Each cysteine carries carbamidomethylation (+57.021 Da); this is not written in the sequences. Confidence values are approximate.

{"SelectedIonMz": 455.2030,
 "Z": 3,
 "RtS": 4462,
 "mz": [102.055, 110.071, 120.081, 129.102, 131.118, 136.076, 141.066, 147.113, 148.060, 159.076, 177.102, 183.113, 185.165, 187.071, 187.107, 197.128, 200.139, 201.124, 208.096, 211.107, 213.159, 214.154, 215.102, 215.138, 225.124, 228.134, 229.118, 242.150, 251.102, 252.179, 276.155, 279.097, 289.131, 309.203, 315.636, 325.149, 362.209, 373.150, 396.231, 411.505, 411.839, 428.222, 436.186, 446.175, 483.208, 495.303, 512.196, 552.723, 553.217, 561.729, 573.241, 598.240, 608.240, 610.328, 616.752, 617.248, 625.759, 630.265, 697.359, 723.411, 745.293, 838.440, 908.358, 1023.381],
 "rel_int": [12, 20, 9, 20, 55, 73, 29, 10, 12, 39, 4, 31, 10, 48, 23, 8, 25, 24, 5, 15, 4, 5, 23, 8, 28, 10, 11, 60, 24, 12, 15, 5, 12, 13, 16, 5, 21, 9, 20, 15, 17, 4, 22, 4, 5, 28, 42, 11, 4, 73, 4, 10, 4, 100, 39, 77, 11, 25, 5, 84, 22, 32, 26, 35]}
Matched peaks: 148.060: y1 | 276.155: y2 | 436.186: y3 | 573.241: y4 | 630.265: y5 | 315.636: y5^2 | 745.293: y6 | 373.150: y6^2 | 908.358: y7 | 1023.381: y8 | 512.196: y8^2 | 561.729: y9^2 | 625.759: y10^2 | 242.150: b2 | 552.723: y9-H2O^2 | 553.217: y9-NH3^2 | 616.752: y10-H2O^2 | 617.248: y10-NH3^2 | 225.124: b2-NH3 | 214.154: a2 | 187.107: internal VD-CO | 200.139: internal QV-CO | 215.102: internal VD | 228.134: internal QV | 251.102: internal DY-CO | 279.097: internal DY | 289.131: internal CK | 102.055: imm. E | 110.071: imm. H | 136.076: imm. Y
Ranked matches:
1. IQVDYDGHCKE | 99%
Share of listed intensity explained: 52%
Species: Homo sapiens
Observed mass: 1362.587 Da
Residues whose order the peaks leave open: none

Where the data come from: Species: Homo sapiens. Conditions of this sample: material: FFPE prostate tissue; method: super-SILAC spike-in, SAX fractionation, Q Exactive. The technique used to fragment the peptides was HCD.